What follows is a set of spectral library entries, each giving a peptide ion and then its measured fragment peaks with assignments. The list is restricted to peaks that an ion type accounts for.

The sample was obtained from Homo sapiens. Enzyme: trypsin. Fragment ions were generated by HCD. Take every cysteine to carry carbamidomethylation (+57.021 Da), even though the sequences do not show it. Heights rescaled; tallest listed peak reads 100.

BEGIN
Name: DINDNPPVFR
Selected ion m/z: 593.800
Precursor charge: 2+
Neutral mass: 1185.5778
# peak_mz;Int. (%);Ion
120.082;1;immonium F
158.093;1;y1-NH3
175.120;9;y1
201.125;92;a2
202.084;2;ND-CO internal
228.136;1;IN internal
229.120;16;b2
230.079;9;ND internal
294.183;2;PPV internal
305.164;1;y2-NH3
308.186;14;y5²⁺
322.189;9;y2
343.164;4;b3
344.121;5;NDN internal
365.207;3;y6²⁺
421.256;2;y3
440.177;1;b4-H2O
441.168;1;b4-NH3
441.251;2;PPVF internal
458.191;4;b4
501.287;1;y4-NH3
518.312;25;y4
555.212;1;b5-NH3
572.235;1;b5
598.340;5;y5-NH3
615.366;100;y5
712.385;4;y6-NH3
729.409;43;y6
827.414;2;y7-NH3
844.436;14;y7
941.454;6;y8-NH3
958.480;18;y8
END
Estimated confidence: high, 99%

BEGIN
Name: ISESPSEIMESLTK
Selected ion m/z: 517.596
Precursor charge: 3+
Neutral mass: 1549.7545
# peak_mz;Int. (%);Ion
102.056;25;immonium E
104.054;23;immonium M
129.103;14;y1-H2O
130.087;8;y1-NH3
147.114;16;y1
157.098;4;SP-CO internal
167.082;5;SP-H2O internal
173.130;11;a2
183.114;3;b2-H2O
185.093;11;SP internal
187.146;2;LT-CO internal
189.088;6;SE-CO internal
197.130;6;LT-H2O internal
199.072;15;SE-H2O internal
201.124;17;b2
215.140;6;LT internal
217.083;16;SE internal
217.138;10;IM-CO internal
230.151;5;y2-H2O
233.096;5;ME-CO internal
243.136;3;EI internal
245.133;4;IM internal
248.162;28;y2
254.114;5;SPS-H2O internal
261.091;11;ME internal
272.125;3;SPS internal
286.104;5;SES-H2O internal
296.126;15;ESP-H2O internal
302.173;3;a3
304.115;12;SES internal
312.156;10;b3-H2O
314.136;19;ESP internal
330.113;7;MES-H2O internal
330.168;6;b3
348.123;11;MES internal
354.686;8;y6²⁺
361.246;7;y3
401.168;8;SESP internal
411.232;4;y7²⁺
417.199;16;b4
427.222;12;PSEI internal
430.267;3;y4-H2O
431.216;2;ESLT internal
448.278;32;y4
461.209;3;SEIM internal
496.242;7;b5-H2O
514.253;11;b5
559.312;11;y5-H2O
567.791;6;y10²⁺
577.322;58;y5
583.276;11;b6-H2O
601.282;4;b6
690.351;4;y6-H2O
702.330;3;a7
708.363;100;y6
712.318;19;b7-H2O
730.327;23;b7
821.448;28;y7
825.398;4;b8-H2O
843.409;3;b8
932.473;3;y8-H2O
950.489;7;y8
1037.518;4;y9
1134.573;2;y10
END
Estimated confidence: high, 99%

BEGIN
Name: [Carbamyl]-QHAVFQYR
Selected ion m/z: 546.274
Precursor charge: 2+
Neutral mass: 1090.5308
# peak_mz;Int. (%);Ion
84.045;8;immonium Q-NH3
101.071;14;immonium Q
110.072;64;immonium H
112.088;2;immonium R-NH3
120.081;9;immonium F
136.076;4;immonium Y
143.118;3;AV-CO internal
144.077;9;a1
158.091;4;y1-NH3
171.113;4;AV internal
172.071;12;b1
175.119;17;y1
181.109;5;HA-CO internal
209.103;20;HA internal
281.136;2;a2
292.104;23;b2-NH3
308.172;4;HAV internal
309.130;36;b2
321.158;4;y2-NH3
338.183;8;y2
352.171;4;a3
363.140;19;b3-NH3
380.167;23;b3
460.740;95;y7²⁺
462.211;7;b4-NH3
466.239;12;y3
479.236;7;b4
537.759;58;prec-NH3²⁺
596.281;3;y4-NH3
613.309;54;y4
712.377;72;y5
783.414;100;y6
920.473;19;y7
END
Estimated confidence: high, 99%